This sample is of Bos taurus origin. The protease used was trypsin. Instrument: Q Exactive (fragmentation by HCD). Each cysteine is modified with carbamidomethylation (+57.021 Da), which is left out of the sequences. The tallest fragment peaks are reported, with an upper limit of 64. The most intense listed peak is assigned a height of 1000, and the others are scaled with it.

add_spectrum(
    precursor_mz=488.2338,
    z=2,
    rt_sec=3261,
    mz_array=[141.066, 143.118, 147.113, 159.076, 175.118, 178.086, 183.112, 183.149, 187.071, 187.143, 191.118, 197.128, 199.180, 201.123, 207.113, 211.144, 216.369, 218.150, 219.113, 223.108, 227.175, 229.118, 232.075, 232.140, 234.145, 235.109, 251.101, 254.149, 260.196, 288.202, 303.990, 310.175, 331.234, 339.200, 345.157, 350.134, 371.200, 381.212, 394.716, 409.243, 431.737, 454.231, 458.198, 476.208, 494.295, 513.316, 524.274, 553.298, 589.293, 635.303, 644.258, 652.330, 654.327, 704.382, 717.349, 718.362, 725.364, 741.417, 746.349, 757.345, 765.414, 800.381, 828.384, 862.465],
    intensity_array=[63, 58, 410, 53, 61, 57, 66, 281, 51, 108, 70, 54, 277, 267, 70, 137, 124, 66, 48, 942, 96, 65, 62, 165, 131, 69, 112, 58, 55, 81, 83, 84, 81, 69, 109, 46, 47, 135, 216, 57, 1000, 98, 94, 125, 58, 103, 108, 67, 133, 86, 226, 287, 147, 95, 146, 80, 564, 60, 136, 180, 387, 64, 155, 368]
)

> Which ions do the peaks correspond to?
mz,ion
147.113,y1 +K
234.145,y2 +S
381.212,y3 +F
494.295,y4 +L
654.327,y5 +C
725.364,y6 +A
251.101,b2 +SY
223.108,a2
345.157,ACL internal

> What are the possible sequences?
SYACLFSK (99%)

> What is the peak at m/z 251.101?
m/z 251.101 is b2: the first 2 residues (SY), charge 1+.

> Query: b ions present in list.
b2.